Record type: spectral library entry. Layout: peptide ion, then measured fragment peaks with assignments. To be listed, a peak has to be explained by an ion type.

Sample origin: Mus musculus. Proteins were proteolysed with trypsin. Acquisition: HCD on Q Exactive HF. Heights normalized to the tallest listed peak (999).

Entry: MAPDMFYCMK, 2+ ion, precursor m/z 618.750
	104.053: 451 <imm(M)>
	120.081: 665 <imm(F)>
	129.102: 999 <y1-H2O>
	130.086: 415 <y1-NH3>
	136.076: 457 <imm(Y)>
	147.113: 867 <y1>
	175.090: 563 <a2>
	203.085: 244 <b2>
	278.154: 152 <y2>
	344.127: 193 <internal PDM>
	381.162: 186 <y3>
	517.713: 452 <y8^2>
	544.221: 261 <y4>
	691.295: 178 <y5>
	822.332: 387 <y6>
	937.357: 535 <y7>
	1034.413: 406 <y8>
Certainty: 0.99

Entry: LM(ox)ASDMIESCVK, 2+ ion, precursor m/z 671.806
	129.102: 752 <y1-H2O>
	130.086: 368 <y1-NH3>
	147.113: 809 <y1>
	197.128: 563 <b2-CH4SO>
	261.127: 678 <b2>
	436.223: 288 <y4>
	565.265: 240 <y5>
	678.344: 205 <y6>
	809.394: 256 <y7>
	924.410: 236 <y8>
	1011.447: 448 <y9>
	1082.487: 999 <y10>
Certainty: 0.99

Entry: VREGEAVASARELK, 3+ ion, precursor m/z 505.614
	102.055: 92 <imm(E)>
	120.081: 536 <b2-NH3^2>
	129.102: 885 <y1-H2O>
	130.086: 829 <y1-NH3>
	147.113: 934 <y1>
	240.134: 92 <internal VAS-H2O>
	258.144: 314 <internal VAS>
	260.197: 171 <y2>
	387.726: 173 <y7^2>
	464.267: 175 <y9-NH3^2>
	499.607: 374 <parent-H2O^3>
	499.943: 424 <parent-NH3^3>
	571.285: 329 <b5>
	614.325: 321 <a6>
	616.382: 105 <y5>
	628.327: 457 <b12^2>
	642.321: 999 <b6>
	703.409: 519 <y6>
	713.394: 154 <a7>
	741.386: 325 <b7>
	774.446: 724 <y7>
Certainty: 0.99